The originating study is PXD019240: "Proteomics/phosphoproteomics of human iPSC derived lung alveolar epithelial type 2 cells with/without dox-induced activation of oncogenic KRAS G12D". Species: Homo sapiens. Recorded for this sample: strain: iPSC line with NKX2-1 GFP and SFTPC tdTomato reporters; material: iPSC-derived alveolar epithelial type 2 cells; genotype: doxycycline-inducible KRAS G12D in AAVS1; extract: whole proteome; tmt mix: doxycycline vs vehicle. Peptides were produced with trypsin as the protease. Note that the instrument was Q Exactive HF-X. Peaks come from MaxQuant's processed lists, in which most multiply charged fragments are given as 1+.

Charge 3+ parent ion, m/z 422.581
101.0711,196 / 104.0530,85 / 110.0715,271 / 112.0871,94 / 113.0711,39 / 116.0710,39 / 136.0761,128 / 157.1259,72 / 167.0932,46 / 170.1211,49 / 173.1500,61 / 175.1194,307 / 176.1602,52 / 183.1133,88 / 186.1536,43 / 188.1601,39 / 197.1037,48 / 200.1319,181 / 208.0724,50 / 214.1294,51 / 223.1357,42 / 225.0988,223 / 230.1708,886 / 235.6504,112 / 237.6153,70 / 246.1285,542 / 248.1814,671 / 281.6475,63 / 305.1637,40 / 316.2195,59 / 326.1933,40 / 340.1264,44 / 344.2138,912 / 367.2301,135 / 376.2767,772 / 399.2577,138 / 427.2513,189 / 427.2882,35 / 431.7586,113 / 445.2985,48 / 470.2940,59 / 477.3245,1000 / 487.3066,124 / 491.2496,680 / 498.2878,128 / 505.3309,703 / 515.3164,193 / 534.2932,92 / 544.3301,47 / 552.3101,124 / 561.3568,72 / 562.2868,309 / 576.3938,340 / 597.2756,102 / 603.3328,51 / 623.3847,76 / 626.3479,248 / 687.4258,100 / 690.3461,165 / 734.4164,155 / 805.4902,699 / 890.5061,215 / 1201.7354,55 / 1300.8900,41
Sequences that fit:
1. (tmt)-NM(ox)AQVTK(tmt): near certain
Modified residues: a TMT 6/10/11-plex tag on the N-terminus, oxidation on M2 and a TMT 6/10/11-plex tag on K7
Calculated mass: 1264.7215 Da
Backbone bonds with an ion: 6 of 6
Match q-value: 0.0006
Protein: Charged multivesicular body protein 1a (CHMP1A, Q9HD42)
Position in protein: 88-94
Precursor neutral mass: 1264.721 Da
Residues the ladder does not order: none
Interpreted peaks:
477.3245  y2
344.2138  b1
230.1708  tag ion
376.2767  y1
491.2496  b2
576.3938  y3
562.2868  b3
626.3479  b4-64
101.0711  imm(Q)
427.2513  b2-64
690.3461  b4
498.2878  b3-64
687.4258  y4-17
534.2932  a3
104.0530  imm(M)
316.2195  a1